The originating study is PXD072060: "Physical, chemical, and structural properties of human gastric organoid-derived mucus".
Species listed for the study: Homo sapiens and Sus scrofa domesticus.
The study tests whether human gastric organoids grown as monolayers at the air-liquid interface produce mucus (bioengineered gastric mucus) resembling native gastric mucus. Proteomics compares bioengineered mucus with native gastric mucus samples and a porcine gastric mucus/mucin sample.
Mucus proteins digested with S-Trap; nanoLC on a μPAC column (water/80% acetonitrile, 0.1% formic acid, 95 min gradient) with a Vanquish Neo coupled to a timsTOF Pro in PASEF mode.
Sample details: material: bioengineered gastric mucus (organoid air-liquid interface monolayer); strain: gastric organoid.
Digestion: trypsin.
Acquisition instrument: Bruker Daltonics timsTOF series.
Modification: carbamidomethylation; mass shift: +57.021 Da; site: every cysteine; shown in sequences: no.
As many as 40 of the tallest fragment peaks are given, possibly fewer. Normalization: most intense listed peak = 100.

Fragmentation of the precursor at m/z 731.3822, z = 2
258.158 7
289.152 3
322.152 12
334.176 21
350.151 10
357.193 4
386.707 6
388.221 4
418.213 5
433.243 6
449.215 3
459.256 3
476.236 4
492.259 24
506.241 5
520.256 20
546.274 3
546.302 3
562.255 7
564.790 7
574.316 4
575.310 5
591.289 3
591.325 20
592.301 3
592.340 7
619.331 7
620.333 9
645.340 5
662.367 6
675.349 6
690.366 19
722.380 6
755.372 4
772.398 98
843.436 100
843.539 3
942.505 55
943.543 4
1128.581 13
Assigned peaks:
562.26 → y5
675.35 → y6
772.40 → y7
386.71 → y7²⁺
843.44 → y8
942.51 → y9
1128.58 → y10
564.79 → y10²⁺
334.18 → b3
520.26 → b4
619.33 → b5
690.37 → b6
755.37 → y7-NH3
492.26 → a4
662.37 → a6
722.38 → precursor-H2O²⁺
350.15 → internal YW
357.19 → internal WVA
Candidate: GLYWVAPLNTDGR [firm]
PTMs: none
Formula: C67H100N18O19
Monoisotopic mass: 1460.7412 Da
Mass error: +5.9 ppm
Intensity explained: 77%
Bond coverage: 6 of 12
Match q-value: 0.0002
Source protein: Olfactomedin-4 (OLFM4, Q6UX06)
Position in protein: 286-298
Organism: Homo sapiens
Measured neutral mass: 1460.750 Da
Order not shown by the fragments: G1-Y3, N9-R13